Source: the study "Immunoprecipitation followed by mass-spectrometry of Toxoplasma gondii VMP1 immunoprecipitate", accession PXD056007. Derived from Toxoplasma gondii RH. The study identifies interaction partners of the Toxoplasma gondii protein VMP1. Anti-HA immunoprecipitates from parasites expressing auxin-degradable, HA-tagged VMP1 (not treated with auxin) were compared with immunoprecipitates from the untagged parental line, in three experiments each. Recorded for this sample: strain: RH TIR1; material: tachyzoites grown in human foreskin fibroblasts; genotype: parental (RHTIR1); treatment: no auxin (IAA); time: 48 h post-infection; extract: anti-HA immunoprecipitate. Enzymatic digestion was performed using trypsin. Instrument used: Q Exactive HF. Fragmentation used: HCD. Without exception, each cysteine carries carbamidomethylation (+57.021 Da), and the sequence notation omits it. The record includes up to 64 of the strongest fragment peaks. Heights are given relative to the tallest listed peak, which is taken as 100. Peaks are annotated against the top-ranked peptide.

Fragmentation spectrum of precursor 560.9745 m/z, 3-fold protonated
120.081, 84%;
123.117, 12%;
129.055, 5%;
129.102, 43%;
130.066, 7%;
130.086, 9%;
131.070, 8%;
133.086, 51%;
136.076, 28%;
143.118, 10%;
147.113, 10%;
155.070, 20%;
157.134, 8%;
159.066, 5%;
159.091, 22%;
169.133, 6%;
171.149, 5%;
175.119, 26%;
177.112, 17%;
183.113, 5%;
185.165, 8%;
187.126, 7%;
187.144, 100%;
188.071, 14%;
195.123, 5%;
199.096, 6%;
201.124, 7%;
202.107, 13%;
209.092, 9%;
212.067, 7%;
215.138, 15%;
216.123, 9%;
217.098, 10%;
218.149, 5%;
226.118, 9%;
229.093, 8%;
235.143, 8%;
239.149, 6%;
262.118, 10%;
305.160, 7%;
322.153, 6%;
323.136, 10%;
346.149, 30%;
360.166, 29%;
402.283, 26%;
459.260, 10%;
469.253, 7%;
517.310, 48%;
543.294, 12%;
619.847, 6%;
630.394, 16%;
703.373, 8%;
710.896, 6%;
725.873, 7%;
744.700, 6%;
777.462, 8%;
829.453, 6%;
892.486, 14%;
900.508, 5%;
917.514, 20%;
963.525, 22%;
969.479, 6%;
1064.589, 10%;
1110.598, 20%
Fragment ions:
| m/z | ion |
|---|---|
| 187.144 | a2+ |
| 120.081 | imm. F |
| 517.310 | y4+ |
| 402.283 | y3+ |
| 175.119 | y1+ |
| 963.525 | y8+ |
| 1110.598 | y9+ |
| 630.394 | y5+ |
| 215.138 | b2+ |
| 892.486 | y7+ |
| 777.462 | y6+ |
| 619.847 | y10++ |
Ranking: {"TLNNKFAS(+27.99)FIDKVR": "probable, 90%"}
Modified residues: formylation on S8
Precursor mass error: +1.3 ppm
Intensity explained: 39%
Cleavages seen: 10 of 13
Stretches of unproven order: T1-L2, K12-V13